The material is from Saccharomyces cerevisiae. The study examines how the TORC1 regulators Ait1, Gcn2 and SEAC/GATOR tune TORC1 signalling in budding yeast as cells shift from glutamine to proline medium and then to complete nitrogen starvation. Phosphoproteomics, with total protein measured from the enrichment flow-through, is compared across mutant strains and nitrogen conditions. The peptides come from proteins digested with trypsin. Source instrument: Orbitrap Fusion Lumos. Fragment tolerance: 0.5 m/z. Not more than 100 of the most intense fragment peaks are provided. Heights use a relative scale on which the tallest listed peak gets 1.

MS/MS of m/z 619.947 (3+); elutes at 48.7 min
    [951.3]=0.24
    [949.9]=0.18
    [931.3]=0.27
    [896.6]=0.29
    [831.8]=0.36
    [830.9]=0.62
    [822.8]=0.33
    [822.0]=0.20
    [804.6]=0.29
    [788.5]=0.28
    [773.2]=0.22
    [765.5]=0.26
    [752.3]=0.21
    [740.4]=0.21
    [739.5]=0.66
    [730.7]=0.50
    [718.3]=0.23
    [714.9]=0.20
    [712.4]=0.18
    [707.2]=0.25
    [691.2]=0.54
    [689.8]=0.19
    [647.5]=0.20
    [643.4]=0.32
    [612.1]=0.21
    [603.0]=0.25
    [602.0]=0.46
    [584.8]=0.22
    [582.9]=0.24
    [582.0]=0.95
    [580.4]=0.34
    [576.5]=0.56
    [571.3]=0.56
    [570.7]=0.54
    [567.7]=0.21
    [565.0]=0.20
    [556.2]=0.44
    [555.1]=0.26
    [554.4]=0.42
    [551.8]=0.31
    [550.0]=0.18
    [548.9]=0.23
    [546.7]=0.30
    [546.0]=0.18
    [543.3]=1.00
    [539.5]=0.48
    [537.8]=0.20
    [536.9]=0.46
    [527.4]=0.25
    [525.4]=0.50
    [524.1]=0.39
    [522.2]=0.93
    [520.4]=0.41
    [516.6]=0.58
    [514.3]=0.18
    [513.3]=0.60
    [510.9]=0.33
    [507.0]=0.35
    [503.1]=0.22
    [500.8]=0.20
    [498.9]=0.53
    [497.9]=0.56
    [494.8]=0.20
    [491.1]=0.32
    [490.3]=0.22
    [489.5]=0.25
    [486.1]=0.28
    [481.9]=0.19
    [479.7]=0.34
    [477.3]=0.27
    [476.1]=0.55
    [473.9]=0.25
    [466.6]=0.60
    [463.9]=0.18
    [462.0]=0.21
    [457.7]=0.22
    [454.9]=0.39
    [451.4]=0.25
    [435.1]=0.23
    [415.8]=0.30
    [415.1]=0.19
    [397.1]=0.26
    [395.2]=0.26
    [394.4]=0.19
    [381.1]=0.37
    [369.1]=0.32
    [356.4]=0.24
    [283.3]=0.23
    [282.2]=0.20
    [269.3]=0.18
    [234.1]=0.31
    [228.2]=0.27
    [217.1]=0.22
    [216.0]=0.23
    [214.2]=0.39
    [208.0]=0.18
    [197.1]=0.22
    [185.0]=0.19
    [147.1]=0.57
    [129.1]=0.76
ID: VNS[+79.9663]PSDEVKDKEDTSK
Certainty: 65%
Not ruled out: VNSPSDEVKDKEDT[+79.9663]SK (confidence 25%); VNSPSDEVKDKEDTS[+79.9663]K (confidence 5%)
Organism: Saccharomyces cerevisiae | Measured neutral mass: 1856.819 Da
Fragment matches, taking the likeliest candidate: 129.1 = y1-H2O, 147.1 = y1, 197.1 = b2-NH3, 214.2 = b2, 234.1 = y2, 381.1 = b3, 454.9 = b8^2, 476.1 = y8^2 or b13-H3PO4^3, 525.4 = y9^2, 527.4 = b10-H3PO4^2, 576.5 = b10^2, 647.5 = y11^2, 691.2 = y12^2, 707.2 = y6, 739.5 = y13^2, 822.8 = y14^2